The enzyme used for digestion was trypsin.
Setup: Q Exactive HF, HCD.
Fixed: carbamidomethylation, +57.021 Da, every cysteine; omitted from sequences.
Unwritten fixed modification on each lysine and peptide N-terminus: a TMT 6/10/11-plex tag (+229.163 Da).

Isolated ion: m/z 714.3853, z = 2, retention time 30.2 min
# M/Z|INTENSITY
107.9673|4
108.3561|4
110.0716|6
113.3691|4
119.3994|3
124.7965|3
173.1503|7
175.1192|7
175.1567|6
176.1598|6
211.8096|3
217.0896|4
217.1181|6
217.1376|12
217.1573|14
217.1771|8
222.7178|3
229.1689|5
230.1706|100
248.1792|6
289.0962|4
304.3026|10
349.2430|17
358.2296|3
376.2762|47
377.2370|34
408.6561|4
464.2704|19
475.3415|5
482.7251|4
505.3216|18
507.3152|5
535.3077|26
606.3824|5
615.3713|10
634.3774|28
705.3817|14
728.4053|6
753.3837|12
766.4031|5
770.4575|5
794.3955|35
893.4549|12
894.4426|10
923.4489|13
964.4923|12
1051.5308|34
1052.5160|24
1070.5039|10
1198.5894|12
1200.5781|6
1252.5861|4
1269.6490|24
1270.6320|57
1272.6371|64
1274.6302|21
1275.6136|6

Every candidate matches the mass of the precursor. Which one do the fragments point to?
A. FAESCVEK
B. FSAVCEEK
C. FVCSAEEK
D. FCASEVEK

Selected: B, FSAVCEEK. Matched b and y fragment ions: 5 for A, 11 for B, 6 for C and 5 for D.

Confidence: 99%
Assignments:
- 230.1706: whole tag
- 376.2762: y1
- 794.3955: b5
- 1051.5308: y7
- 377.2370: b1
- 634.3774: b4
- 535.3077: b3
- 464.2704: b2
- 505.3216: y2
- 349.2430: a1
- 705.3817: p-18^2
- 923.4489: b6
- 893.4549: y5
- 964.4923: y6
- 507.3152: a3
- 606.3824: a4